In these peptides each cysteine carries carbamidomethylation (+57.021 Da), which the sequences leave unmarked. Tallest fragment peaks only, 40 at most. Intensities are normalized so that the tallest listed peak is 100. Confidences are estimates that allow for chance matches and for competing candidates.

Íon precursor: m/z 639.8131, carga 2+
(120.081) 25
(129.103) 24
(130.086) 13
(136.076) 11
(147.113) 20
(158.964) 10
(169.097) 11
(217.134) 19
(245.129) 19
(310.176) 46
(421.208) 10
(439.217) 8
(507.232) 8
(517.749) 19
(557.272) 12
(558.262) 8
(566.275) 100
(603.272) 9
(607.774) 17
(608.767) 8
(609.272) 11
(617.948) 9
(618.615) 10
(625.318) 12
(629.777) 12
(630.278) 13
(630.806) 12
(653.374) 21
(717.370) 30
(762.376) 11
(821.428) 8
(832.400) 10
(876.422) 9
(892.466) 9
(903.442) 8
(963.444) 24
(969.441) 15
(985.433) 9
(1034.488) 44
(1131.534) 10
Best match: FPASNHSVEYK
Certainty: fairly high
Chemical formula: C58H83N15O18
Monoisotopic mass: 1277.6041 Da
Error: +5.9 ppm
Share of listed intensity explained: 70%
Bond coverage: 9 of 10
Neutral mass: 1277.612 Da
Fragment annotation:
(120.081) 25 = imm F
(129.103) 24 = y1-H2O
(130.086) 13 = y1-NH3
(136.076) 11 = imm Y
(147.113) 20 = y1
(158.964) 10 = none
(169.097) 11 = PA internal
(217.134) 19 = a2
(245.129) 19 = b2
(310.176) 46 = y2
(421.208) 10 = y3-H2O
(439.217) 8 = y3
(507.232) 8 = PASNH internal
(517.749) 19 = y9++
(557.272) 12 = y10-H2O++
(558.262) 8 = none
(566.275) 100 = y10++
(603.272) 9 = none
(607.774) 17 = none
(608.767) 8 = none
(609.272) 11 = none
(617.948) 9 = none
(618.615) 10 = none
(625.318) 12 = y5
(629.777) 12 = none
(630.278) 13 = none
(630.806) 12 = precursor-H2O++
(653.374) 21 = none
(717.370) 30 = none
(762.376) 11 = y6
(821.428) 8 = none
(832.400) 10 = none
(876.422) 9 = y7
(892.466) 9 = none
(903.442) 8 = none
(963.444) 24 = y8
(969.441) 15 = b9
(985.433) 9 = none
(1034.488) 44 = y9
(1131.534) 10 = y10

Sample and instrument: Digestion: trypsin. For these measurements the instrument was Q Exactive HF.